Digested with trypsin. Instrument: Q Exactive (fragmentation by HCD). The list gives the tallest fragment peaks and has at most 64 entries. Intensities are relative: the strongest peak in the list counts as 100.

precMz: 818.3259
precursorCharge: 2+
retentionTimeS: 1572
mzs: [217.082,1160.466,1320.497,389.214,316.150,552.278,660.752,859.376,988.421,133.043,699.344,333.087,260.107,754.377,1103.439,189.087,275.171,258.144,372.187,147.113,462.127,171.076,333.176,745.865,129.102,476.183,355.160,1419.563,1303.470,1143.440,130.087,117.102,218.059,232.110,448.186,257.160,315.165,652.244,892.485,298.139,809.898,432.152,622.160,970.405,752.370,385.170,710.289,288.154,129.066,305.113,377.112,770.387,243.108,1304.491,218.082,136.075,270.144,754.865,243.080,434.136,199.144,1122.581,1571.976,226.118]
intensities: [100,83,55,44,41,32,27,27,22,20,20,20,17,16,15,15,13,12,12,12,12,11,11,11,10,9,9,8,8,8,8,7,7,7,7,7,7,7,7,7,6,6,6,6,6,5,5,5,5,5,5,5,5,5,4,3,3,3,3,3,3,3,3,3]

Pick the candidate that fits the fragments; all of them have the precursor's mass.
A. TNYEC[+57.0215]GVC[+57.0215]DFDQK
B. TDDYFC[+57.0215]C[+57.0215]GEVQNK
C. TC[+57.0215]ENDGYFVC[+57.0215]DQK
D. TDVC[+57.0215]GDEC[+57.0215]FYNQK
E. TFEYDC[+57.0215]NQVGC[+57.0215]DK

The answer is TDVC[+57.0215]GDEC[+57.0215]FYNQK, option D.

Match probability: 99%
Assigned peaks: y1+ (147.113), y2+ (275.171), y3+ (389.214), y4+ (552.278), y5+ (699.344), y6+ (859.376), y7+ (988.421), y8+ (1103.439), y9+ (1160.466), y10+ (1320.497), y10++ (660.752), y11+ (1419.563), y11++ (710.289), b2+ (217.082), b3+ (316.150), b4+ (476.183), y1-H2O+ (129.102), y1-NH3+ (130.087), y2-H2O+ (257.160), y2-NH3+ (258.144), y3-NH3+ (372.187), y7-H2O+ (970.405), y9-NH3+ (1143.440), y10-NH3+ (1303.470), y10-NH3++ (652.244), b3-H2O+ (298.139), a2+ (189.087), a3+ (288.154), a4+ (448.186), int(C[+57.0215]G) (218.059), int(VC[+57.0215]-CO) (232.110), int(NQ) (243.108), int(VC[+57.0215]) (260.107), int(C[+57.0215]GD) (333.087), int(DVC[+57.0215]G) (432.152), int(C[+57.0215]GDE) (462.127), imm. C(cam) (133.043), imm. Y (136.075)